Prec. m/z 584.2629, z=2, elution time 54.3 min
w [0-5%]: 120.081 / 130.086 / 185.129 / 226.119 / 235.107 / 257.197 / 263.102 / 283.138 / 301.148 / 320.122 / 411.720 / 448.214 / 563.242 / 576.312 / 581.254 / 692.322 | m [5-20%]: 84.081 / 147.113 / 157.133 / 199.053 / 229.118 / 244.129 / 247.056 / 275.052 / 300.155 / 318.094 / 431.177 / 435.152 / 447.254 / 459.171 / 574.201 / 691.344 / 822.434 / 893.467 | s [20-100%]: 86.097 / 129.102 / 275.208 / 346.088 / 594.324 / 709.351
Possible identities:
* C[+39.9949]MAIDFGDKK (75%)
* something unlisted (25%)
Peak identities: 147.113 is y1+, 275.208 is y2+, 447.254 is y4+, 594.324 is y5+, 709.351 is y6+, 822.434 is y7+, 411.720 is y7++, 893.467 is y8+, 275.052 is b2+, 346.088 is b3+, 459.171 is b4+, 574.201 is b5+, 129.102 is y1-H2O+, 130.086 is y1-NH3+, 257.197 is y2-H2O+, 576.312 is y5-H2O+, 691.344 is y6-H2O+, 692.322 is y6-NH3+, 247.056 is a2+, 318.094 is a3+, 431.177 is a4+, 157.133 is AI-CO internal, 185.129 is AI internal, 229.118 is ID internal, 235.107 is DF-CO internal, 244.129 is DK internal, 263.102 is DF internal, 300.155 is AID internal, 301.148 is GDK internal, 320.122 is DFG internal, 435.152 is DFGD internal, 84.081 is K-NH3 immonium, 86.097 is L/I immonium, 120.081 is F immonium

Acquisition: The sample analysed here came from Sordaria macrospora. The sample: strain: R19027 (wild type); genotype: wild type; genome: PRJNA391581; material: mycelium; time: 7 days; medium: BMM liquid medium; method: trypsin digestion, pH 8. The digest was prepared with trypsin.